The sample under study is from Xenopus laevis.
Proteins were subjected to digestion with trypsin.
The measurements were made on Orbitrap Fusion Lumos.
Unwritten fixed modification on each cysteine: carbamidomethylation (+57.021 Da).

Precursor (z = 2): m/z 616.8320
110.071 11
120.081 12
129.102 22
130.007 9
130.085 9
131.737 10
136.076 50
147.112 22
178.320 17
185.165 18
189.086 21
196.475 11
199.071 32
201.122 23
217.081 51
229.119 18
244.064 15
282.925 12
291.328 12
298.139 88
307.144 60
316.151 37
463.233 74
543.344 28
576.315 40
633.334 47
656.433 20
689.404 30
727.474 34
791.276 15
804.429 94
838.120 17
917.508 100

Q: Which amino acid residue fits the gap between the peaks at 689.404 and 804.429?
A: That is a gap of 115.025, so it matches aspartate (D) (residue mass 115.027).

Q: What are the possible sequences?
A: DTVLDIIGVCK
Confidence: 99%

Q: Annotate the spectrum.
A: 129.102 = y1-H2O, 130.085 = y1-NH3, 147.112 = y1, 189.086 = a2, 199.071 = b2-H2O, 201.122 = internal TV, 217.081 = b2, 229.119 = internal LD, 298.139 = b3-H2O, 307.144 = y2, 316.151 = b3, 463.233 = y4, 576.315 = y5, 689.404 = y6, 804.429 = y7, 917.508 = y8

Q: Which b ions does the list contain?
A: b2 and b3.